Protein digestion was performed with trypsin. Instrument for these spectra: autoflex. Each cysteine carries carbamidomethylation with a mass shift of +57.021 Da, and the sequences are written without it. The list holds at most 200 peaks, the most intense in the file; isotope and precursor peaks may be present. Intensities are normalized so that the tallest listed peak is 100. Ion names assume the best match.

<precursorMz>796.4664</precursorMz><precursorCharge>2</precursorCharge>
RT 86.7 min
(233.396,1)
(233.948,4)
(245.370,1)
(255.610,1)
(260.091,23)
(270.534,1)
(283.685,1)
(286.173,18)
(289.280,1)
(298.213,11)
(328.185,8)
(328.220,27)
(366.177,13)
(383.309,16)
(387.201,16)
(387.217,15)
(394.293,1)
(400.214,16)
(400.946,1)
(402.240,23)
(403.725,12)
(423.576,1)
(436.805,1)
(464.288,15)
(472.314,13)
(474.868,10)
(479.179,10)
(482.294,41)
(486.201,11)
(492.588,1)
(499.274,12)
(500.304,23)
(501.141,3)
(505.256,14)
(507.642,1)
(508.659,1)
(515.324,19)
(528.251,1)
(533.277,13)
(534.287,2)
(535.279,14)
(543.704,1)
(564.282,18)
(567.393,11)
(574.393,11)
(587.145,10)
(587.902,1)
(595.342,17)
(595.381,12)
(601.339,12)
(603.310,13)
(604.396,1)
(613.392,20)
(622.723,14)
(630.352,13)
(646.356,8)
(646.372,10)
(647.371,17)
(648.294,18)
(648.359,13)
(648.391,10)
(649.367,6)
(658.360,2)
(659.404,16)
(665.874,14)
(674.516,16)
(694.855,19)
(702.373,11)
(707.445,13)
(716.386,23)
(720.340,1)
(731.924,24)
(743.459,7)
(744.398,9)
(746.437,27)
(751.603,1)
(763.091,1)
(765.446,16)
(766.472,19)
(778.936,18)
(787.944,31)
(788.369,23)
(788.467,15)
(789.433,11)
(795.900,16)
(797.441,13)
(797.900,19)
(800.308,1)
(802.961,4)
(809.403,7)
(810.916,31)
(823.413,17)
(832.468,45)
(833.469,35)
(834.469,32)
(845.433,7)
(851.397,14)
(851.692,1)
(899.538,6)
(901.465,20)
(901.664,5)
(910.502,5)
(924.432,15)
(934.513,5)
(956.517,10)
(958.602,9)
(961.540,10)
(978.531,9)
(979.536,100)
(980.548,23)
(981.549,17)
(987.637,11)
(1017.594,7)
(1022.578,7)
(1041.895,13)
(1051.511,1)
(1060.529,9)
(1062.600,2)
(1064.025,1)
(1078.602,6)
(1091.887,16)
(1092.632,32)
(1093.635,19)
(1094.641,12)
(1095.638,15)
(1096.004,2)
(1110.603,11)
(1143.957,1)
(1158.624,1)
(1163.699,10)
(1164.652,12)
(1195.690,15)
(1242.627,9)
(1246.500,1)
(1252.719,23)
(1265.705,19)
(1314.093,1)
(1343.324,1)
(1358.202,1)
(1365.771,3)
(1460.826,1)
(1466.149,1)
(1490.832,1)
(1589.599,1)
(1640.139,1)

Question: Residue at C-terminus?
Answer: R, that is, arginine.

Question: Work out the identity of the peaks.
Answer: 402.24 [y3+], 533.28 [y4+], 646.37 [y5+], 832.47 [y7+], 979.54 [y8+], 1092.63 [y9+], 1365.77 [y12+], 328.22 [b3+], 500.30 [b5+], 613.39 [b6+], 961.54 [y8-H2O+], 1460.83 [y13-H2O+], 482.29 [b5-H2O+], 595.38 [b6-H2O+], 472.31 [a5+], 787.94 [parent-NH3++], 286.17 [internal-TAL], 833.47 [y7+ isotope], 834.47 [y7+ 2nd isotope], 980.55 [y8+ isotope], 981.55 [y8+ 2nd isotope], 1093.64 [y9+ isotope], 1094.64 [y9+ 2nd isotope], 1095.64 [y9+ 3rd isotope]

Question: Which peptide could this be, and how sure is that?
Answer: ILTTALFSVLMLNR 0.99

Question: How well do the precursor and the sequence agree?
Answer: We calculate m/z 796.4656, so the error is +0.9 ppm.

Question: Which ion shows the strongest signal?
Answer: Peak m/z 979.536 -> y8+: the last 8 residues (FSVLMLNR), charge 1+.